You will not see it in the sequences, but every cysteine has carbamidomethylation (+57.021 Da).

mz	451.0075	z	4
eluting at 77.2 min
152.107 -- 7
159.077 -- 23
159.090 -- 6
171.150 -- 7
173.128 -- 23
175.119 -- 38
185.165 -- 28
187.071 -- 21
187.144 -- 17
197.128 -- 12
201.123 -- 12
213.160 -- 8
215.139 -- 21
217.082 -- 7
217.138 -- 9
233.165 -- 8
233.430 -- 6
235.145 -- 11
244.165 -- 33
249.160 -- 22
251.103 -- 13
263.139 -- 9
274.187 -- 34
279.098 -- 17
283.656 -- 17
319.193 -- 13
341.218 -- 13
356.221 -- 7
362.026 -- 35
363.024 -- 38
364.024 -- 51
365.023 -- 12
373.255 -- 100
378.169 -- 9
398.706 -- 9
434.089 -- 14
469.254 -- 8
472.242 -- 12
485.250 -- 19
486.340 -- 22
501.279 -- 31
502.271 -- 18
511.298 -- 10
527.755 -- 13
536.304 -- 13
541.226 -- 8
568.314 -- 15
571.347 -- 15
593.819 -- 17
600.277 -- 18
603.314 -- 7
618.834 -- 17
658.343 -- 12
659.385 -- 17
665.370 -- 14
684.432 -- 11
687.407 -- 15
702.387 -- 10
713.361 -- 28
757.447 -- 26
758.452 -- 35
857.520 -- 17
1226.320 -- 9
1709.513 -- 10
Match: KESISLVKGEDEIVVR, 0.90
Modified residues: none; Monoisotopic mass: 1799.9993 Da; Intensity explained: 23%; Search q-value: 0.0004; Order taken from the database: K1-V7, K8-E10
Fragment matches: 175.119 = y1 | 274.187 = y2 | 373.255 = y3 | 486.340 = y4 | 757.447 = b7 | 536.304 = b10^2 | 593.819 = b11^2 | 658.343 = b12^2

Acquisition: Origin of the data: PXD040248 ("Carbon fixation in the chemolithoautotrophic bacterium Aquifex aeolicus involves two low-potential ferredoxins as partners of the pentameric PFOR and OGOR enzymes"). The origin of the sample is Aquifex aeolicus. Sample conditions: strain: VF5; material: cells; medium: SME mineral medium with H2/CO2 and thiosulfate; time: late exponential phase; extract: soluble fraction. Enzyme used for proteolysis: trypsin. The instrument in this experiment was Q Exactive; ions were fragmented by HCD.